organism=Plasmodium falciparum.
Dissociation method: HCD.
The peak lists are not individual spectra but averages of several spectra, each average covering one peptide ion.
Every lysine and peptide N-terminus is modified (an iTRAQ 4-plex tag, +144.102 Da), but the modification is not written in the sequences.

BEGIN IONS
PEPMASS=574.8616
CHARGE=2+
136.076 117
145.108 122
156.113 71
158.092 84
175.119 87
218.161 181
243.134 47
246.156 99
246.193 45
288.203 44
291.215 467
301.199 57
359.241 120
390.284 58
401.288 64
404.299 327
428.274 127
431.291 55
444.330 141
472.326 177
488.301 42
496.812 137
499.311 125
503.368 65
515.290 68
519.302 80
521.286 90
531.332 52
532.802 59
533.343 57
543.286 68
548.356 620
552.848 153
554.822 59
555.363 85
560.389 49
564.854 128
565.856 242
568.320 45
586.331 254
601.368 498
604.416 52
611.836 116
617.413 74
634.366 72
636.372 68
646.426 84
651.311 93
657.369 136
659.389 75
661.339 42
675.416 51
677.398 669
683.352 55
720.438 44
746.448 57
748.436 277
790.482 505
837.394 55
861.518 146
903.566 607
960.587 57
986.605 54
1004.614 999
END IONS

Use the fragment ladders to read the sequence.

Neutral mass 1147.709 Da (precursor m/z 574.8616, 2+).

y ions: C-terminus first, starting mass water plus a proton (19.018):
y1 175.119: +156.101 = R
y2 288.203: +113.084 = L/I
y3 401.288: +113.085 = L/I
y4 548.356: +147.068 = F
y5 677.398: +129.042 = E
y6 790.482: +113.084 = L/I
y7 903.566: +113.084 = L/I
Step from the final y ion to the whole peptide (MH+): 245.15 = T with the terminal +144.10

For the b series, read from the N-terminus and start from a proton (1.007):
b1 246.156: +245.149 = T with the terminal +144.10
b2 359.241: +113.085 = L/I
b3 472.326: +113.085 = L/I
b4 601.368: +129.042 = E
b5 748.436: +147.068 = F
b6 861.518: +113.082 = L/I
Mass difference, last b ion to MH+ minus H2O: 269.19 = a mass that would fit L/I + R

The match is the peptide TLIEFLLR. Its calculated mass is 1147.709 Da. The mass differences alone cannot distinguish L from I.

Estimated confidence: confident
Assignments: {"intact tag": 145.108, "y1-NH3": 158.092, "y1": 175.119, "a1": 218.161, "int. IE": 243.134, "b1": 246.156, "y2": 288.203, "b2": 359.241, "y3": 401.288, "a3": 444.330, "b3": 472.326, "y4-NH3": 531.332, "y4": 548.356, "precursor-H2O++": 565.856, "b4": 601.368, "y5-H2O": 659.389, "y5": 677.398, "a5": 720.438, "b5": 748.436, "y6": 790.482, "b6": 861.518, "y7": 903.566}